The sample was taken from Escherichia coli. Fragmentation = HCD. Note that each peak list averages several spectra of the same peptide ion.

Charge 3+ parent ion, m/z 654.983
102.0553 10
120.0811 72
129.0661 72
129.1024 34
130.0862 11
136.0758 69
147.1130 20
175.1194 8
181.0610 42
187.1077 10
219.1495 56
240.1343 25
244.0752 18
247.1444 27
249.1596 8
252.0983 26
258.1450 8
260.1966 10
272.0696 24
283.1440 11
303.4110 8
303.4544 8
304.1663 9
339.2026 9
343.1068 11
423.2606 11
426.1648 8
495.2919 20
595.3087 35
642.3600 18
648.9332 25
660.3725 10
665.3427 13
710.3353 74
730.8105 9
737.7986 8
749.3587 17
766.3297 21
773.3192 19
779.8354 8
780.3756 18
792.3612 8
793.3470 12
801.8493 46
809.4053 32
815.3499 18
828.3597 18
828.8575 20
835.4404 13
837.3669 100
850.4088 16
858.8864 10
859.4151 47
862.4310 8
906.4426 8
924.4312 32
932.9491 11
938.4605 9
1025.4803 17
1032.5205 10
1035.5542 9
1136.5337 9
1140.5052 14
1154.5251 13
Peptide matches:
#1 EKVGVFYDTDVDGDYLK	0.99
Elemental formula: C89H131N19O31
Explained intensity: 46%
Order not shown by the fragments: E1-K2, V3-F6, G13-D14
Fragment matches:
  102.0553 a1
  120.0811 F immonium
  129.1024 y1-H2O
  130.0862 y1-NH3
  136.0758 Y immonium
  147.1130 y1
  219.1495 int(VF-CO)
  240.1343 b2-H2O
  247.1444 int(VF)
  258.1450 b2
  260.1966 y2
  304.1663 int(GVF)
  339.2026 b3-H2O
  423.2606 y3
  426.1648 int(FYD)
  495.2919 b5-H2O
  595.3087 y5
  642.3600 b6-H2O
  660.3725 b6
  710.3353 y6
  809.4053 y7
  924.4312 y8
  938.4605 b8
  1025.4803 y9
  1136.5337 b10-H2O
  1140.5052 y10